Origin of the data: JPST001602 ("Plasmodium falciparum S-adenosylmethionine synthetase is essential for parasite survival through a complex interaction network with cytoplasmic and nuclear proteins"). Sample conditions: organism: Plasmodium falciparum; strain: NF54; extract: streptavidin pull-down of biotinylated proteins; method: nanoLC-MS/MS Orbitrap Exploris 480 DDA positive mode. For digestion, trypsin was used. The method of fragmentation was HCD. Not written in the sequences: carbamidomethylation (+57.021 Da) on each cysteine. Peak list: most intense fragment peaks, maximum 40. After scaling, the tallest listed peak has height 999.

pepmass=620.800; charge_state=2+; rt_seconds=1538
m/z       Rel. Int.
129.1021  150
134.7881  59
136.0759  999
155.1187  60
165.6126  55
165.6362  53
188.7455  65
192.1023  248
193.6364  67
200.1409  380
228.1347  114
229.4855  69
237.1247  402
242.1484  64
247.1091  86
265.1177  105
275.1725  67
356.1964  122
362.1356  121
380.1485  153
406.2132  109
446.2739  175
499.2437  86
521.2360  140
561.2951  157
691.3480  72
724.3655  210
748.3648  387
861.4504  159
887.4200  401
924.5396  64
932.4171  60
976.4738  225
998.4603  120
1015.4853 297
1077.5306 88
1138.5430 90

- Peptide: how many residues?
  Its length is 11 residues.

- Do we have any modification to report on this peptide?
  No reportable modification.

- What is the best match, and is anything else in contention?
  YTDLGGLDMQK
Estimated probability: 99%
Runners-up: none close

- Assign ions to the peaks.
  129.1021 → y1-H2O
136.0759 → Y immonium
228.1347 → internal LGG
237.1247 → a2
247.1091 → b2-H2O
265.1177 → b2
275.1725 → y2
362.1356 → b3-H2O
380.1485 → b3
406.2132 → y3
521.2360 → y4
691.3480 → y6
748.3648 → y7
861.4504 → y8
976.4738 → y9
1077.5306 → y10

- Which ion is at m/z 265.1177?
  m/z 265.1177 = b2; the first 2 residues (YT), charge 1+.

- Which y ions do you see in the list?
  y2, y3, y4, y6, y7, y8, y9 and y10.

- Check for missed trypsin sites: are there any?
  No, none.